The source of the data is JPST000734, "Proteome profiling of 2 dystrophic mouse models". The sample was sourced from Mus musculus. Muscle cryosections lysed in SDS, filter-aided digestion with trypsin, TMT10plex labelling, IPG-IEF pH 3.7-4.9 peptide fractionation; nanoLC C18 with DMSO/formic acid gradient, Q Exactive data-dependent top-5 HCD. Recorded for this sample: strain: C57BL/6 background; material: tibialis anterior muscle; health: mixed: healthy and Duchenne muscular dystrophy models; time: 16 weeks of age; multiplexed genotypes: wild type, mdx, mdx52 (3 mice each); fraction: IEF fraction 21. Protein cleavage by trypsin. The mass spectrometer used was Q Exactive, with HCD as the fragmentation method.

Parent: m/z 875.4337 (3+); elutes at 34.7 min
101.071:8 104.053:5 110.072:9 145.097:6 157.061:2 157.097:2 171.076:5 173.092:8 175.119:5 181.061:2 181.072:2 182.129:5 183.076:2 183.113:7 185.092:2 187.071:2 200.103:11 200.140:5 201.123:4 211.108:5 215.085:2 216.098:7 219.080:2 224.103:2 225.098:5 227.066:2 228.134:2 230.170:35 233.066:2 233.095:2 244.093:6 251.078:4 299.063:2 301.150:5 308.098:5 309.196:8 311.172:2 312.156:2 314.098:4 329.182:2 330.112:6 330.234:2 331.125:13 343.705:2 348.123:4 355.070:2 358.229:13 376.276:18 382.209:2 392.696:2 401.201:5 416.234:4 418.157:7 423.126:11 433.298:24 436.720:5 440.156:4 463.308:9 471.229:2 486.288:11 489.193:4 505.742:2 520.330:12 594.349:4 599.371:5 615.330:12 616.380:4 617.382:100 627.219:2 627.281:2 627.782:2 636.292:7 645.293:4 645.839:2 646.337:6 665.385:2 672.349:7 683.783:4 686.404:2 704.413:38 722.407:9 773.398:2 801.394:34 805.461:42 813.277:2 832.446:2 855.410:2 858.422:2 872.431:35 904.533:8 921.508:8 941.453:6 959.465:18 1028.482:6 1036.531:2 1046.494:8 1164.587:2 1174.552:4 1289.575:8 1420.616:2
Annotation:
376.276  y1
433.298  y2
520.330  y3
617.382  y4
309.196  y4(2+)
704.413  y5
805.461  y6
904.533  y7
358.229  b1
486.288  b2
615.330  b3
672.349  b4
801.394  b5
872.431  b6
959.465  b7
1046.494  b8
1174.552  b9
1289.575  b10
1420.616  b11
599.371  y4-H2O
686.404  y5-H2O
343.705  y5-H2O(2+)
855.410  b6-NH3
941.453  b7-H2O
1028.482  b8-H2O
330.234  a1
773.398  a5
145.097  internal-TA-CO
157.097  internal-SP-CO
173.092  internal-TA
183.113  internal-VT-H2O
185.092  internal-SP
187.071  internal-EG
200.103  internal-AQ
200.140  internal-QV-CO
201.123  internal-VT
215.085  internal-MT-H2O
216.098  internal-SQ
228.134  internal-QV
233.095  internal-MT
244.093  internal-QD
301.150  internal-TAQ
311.172  internal-QVT-H2O
329.182  internal-QVT
330.112  internal-DMT-H2O
331.125  internal-SQD
348.123  internal-DMT
418.157  internal-SSQD
101.071  imm. Q
104.053  imm. M
230.170  intact tag
Interpretation: (tmt)-QQEGEASSQDMTAQVTSPSGK(tmt)
Chance of being right: 99%
Error: -0.3 ppm
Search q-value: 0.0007
Species: Mus musculus
Precursor neutral mass: 2623.279 Da
Residues the ladder does not order: T12-Q14